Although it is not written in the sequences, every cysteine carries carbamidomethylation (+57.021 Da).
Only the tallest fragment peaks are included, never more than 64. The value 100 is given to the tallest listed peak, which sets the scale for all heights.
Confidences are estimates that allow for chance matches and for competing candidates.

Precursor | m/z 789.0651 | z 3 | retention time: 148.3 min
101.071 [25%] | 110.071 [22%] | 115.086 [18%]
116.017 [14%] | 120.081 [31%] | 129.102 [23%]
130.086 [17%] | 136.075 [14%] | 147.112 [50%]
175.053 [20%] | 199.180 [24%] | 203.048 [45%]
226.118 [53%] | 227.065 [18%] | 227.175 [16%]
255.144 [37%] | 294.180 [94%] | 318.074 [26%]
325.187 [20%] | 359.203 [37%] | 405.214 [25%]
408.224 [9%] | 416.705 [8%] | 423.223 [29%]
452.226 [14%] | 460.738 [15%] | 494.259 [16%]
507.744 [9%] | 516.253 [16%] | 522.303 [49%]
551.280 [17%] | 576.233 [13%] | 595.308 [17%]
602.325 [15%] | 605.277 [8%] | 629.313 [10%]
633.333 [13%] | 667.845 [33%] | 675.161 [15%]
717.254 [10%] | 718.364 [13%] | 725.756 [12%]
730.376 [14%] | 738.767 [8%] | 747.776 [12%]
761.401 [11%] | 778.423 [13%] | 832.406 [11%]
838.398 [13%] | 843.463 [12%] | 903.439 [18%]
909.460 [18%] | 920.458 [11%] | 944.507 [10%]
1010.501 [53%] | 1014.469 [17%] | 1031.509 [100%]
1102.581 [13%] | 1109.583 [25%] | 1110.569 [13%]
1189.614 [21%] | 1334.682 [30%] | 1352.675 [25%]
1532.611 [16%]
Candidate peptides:
* NPQQHLNAQPQVTMQQPAVHV	0.99
Modified residues: none
Monoisotopic mass: 2364.1757 Da
Mass error: -0.9 ppm
Bonds covered: 11 of 20
Protein: Polyadenylate-binding protein 1 (PABPC1, P11940)
Observed mass: 2364.173 Da
Order taken from the database: N1-H5, P10-Q11, P17-V19, H20-V21
Fragment ions: 101.071 immonium Q, 110.071 immonium H, 255.144 y2, 325.187 internal PQV, 416.705 b7++, 452.226 b8++, 507.744 b9-NH3++, 516.253 b9++, 522.303 y5, 605.277 b5, 633.333 y6-NH3, 667.845 y12++, 718.364 b6, 761.401 y7-NH3, 778.423 y7, 832.406 b7, 903.439 b8, 909.460 y8, 1010.501 y9, 1014.469 b9-NH3, 1031.509 b9, 1109.583 y10, 1334.682 y12

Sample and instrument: Sample origin: Homo sapiens. Sample conditions: fraction: 04. The peptide ions were fragmented by HCD.